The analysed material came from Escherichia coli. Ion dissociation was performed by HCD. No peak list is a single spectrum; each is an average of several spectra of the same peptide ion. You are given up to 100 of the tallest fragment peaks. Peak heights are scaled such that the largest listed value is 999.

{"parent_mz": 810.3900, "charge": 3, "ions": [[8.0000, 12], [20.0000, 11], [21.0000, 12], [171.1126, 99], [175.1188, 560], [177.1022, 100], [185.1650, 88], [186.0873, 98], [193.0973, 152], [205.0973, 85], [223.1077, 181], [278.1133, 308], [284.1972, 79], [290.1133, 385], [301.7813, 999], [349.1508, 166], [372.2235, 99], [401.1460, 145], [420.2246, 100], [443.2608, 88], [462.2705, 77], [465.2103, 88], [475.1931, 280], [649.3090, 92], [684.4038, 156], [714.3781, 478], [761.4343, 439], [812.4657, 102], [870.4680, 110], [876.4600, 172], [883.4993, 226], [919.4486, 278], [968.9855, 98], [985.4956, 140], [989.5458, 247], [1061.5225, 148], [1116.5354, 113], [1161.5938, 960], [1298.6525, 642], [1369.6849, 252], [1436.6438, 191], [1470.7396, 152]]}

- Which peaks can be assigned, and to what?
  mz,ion
175.12,y1
761.43,y6
876.46,y7
989.55,y8
1161.59,y10
1298.65,y11
1369.68,y12
1470.74,y13
919.45,y16++
968.99,y17++
1061.52,y20++
290.11,b3-H2O
475.19,b6-H2O
171.11,int(AV)
186.09,int(GGA)
278.11,int(YGG)
349.15,int(YGGA)

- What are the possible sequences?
  GSYGGAVGYFTAHGDLDTC[Carbamidomethyl]IVIR
Probability: 99%